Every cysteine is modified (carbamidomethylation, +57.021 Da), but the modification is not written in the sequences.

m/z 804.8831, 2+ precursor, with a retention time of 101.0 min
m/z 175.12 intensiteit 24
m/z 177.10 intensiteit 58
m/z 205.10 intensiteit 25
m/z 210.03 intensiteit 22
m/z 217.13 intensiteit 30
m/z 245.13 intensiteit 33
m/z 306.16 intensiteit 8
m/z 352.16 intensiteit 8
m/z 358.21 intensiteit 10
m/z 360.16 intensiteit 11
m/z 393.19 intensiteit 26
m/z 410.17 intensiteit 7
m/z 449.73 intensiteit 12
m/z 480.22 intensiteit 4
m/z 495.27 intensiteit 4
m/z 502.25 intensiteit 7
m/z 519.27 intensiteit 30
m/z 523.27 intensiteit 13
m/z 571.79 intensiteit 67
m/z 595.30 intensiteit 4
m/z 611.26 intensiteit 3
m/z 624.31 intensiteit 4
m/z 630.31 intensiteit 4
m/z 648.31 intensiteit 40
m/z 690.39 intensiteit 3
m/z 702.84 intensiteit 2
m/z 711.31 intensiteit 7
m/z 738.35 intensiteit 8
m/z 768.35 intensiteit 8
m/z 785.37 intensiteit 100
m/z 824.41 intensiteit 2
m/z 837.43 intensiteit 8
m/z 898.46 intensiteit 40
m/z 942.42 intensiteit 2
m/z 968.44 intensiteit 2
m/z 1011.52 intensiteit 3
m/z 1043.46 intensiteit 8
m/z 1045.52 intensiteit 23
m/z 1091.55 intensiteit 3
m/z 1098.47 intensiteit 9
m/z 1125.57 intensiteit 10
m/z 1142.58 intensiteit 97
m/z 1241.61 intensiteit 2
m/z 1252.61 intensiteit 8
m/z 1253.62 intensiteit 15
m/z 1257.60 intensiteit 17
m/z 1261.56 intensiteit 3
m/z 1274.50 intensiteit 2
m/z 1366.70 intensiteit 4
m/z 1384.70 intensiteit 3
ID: GFFDPFLHENVMR (99%)
Mods: none | Elemental formula: C75H105N19O19S | Monoisotopic mass: 1607.7555 Da | Precursor error: -2.4 ppm | Explained intensity: 86% | From protein: Carboxypeptidase N subunit 2 (zgc:153913, A0A1S3QZ02) | Position in protein: 382-394 | Protein's organism: Salmo salar | Measured neutral mass: 1607.752 Da
Interpreted peaks:
- 785.37: y6
- 1142.58: y9
- 571.79: y9^2+
- 177.10: a2
- 898.46: y7
- 648.31: y5
- 245.13: int. PF
- 217.13: int. PF-CO
- 519.27: y4
- 393.19: y6^2+
- 205.10: b2
- 175.12: y1
- 1045.52: y8
- 1257.60: y10
- 523.27: y8^2+
- 449.73: y7^2+
- 360.16: int. FDP
- 358.21: int. PFL
- 738.35: int. PFLHEN
- 306.16: y2
- 768.35: y6-NH3
- 352.16: b3
- 410.17: int. FFD
- 502.25: y4-NH3
- 711.31: b6
- 495.27: int. PFLH
- 480.22: int. HENV
- 630.31: y5-H2O
- 624.31: int. PFLHE
- 702.84: y11^2+

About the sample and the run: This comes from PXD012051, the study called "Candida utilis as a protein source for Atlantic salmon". This one is from Salmo salar. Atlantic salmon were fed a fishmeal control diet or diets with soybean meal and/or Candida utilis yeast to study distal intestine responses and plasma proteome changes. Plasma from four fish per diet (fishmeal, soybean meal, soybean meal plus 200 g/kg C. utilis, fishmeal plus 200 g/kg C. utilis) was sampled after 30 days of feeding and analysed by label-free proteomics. Protein cleavage by trypsin. Data acquired on Q Exactive.